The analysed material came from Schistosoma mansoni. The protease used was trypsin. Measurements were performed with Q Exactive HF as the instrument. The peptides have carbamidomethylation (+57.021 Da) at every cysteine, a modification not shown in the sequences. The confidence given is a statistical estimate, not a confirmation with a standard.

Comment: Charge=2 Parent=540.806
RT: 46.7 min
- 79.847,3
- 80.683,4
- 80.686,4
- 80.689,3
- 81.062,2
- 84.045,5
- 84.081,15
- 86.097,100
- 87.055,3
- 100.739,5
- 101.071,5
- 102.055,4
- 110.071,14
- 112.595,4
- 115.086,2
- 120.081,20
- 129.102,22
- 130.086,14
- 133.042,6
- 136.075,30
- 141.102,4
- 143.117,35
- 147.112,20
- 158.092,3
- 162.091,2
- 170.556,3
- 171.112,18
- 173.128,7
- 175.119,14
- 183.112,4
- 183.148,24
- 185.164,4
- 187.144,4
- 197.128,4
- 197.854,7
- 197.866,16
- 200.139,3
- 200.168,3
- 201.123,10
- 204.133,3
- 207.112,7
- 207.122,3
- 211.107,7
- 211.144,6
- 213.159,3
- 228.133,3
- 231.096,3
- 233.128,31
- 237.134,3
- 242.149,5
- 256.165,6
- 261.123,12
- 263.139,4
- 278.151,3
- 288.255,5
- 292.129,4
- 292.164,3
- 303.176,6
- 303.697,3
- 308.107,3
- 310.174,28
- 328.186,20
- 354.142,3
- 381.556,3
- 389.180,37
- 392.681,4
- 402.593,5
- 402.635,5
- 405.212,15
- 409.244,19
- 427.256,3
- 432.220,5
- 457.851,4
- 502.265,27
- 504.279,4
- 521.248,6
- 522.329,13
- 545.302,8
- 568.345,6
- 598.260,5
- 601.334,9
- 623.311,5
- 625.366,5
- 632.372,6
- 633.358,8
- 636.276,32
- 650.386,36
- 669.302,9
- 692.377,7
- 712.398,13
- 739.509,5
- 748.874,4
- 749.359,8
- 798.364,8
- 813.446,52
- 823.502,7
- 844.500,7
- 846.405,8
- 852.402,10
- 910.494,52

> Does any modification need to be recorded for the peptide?
No reportable modification.

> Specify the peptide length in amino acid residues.
The peptide is 9 residues long.

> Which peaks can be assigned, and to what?
Imm-Q-NH3: 84.05
Imm-K-NH3: 84.08
Imm-L/I: 86.10
Imm-Q: 101.07
y1-H2O: 129.10
y1-NH3: 130.09
Imm-Y: 136.08
a2: 143.12
y1: 147.11
b2: 171.11
y2-H2O: 292.16
y2: 310.17
int. PYQ: 389.18
int. YQL: 405.21
y3: 409.24
int. PYQL: 502.27
int. YQLV: 504.28
y4: 522.33
int. PYQLV: 601.33
y5-NH3: 633.36
y5: 650.39
y6: 813.45
y7: 910.49

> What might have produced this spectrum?
VAPYQLVYK [confident, 99%]

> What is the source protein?
C-CAP/cofactor C-like domain-containing protein (A0A3Q0KJG9), residues 309 to 317.

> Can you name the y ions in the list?
y1, y2, y3, y4, y5, y6 and y7.

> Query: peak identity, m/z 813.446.
The peak at m/z 813.446 is y6: the last 6 residues (YQLVYK), charge 1+.

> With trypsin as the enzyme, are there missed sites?
No missed cleavages.